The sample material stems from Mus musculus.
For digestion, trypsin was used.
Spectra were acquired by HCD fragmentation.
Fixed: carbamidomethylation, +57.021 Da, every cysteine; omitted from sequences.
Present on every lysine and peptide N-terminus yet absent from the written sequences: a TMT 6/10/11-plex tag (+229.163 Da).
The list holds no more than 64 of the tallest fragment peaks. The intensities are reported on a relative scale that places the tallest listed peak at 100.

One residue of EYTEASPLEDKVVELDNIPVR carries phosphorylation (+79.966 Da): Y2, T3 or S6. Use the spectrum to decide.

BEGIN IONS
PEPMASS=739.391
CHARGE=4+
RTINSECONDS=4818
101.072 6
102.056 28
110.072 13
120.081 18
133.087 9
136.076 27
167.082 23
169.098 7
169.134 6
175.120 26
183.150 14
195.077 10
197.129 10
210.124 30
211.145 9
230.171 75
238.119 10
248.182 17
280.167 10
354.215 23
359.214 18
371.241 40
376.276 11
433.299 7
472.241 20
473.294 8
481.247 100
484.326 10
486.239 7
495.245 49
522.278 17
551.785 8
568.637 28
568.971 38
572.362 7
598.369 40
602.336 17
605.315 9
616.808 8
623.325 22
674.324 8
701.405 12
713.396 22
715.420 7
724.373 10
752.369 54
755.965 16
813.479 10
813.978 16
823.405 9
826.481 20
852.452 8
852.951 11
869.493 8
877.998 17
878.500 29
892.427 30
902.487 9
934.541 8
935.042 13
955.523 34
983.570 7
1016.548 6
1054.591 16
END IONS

EYTEAS(+79.97)PLEDKVVELDNIPVR, modified at S6. What is seen for b_3 at 623.325, b_4 at 752.369 and b_5 at 823.405 fits S6 and does not fit T3. It is S6, and not Y2, that fits b_2 at 522.278, b_3 at 623.325 and b_4 at 752.369.

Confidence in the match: firm
Fragment annotation: 230.171 intact tag, 752.369 b_4, 598.369 y_5, 371.241 y_3, 955.523 y_8, 892.427 b_6-H3PO4, 878.500 y_13++ isotope, 102.056 Imm-E, 136.076 Imm-Y, 175.120 y_1, 354.215 y_3-NH3, 713.396 y_6, 623.325 b_3, 826.481 y_7, 359.214 b_1, 877.998 y_13++, 522.278 b_2, 602.336 EDK internal, 1054.591 y_9, 813.978 y_12++ isotope, 755.965 y_11++, 935.042 y_14++ isotope, 701.405 EDKV internal, 852.951 b_11-H3PO4++ isotope, 724.373 a_4, 484.326 y_4, 813.479 y_12++, 605.315 b_3-H2O, 823.405 b_5, 852.452 b_11-H3PO4++, 869.493 y_13-NH3++, 934.541 y_14++, 572.362 DKV internal, 715.420 LEDK internal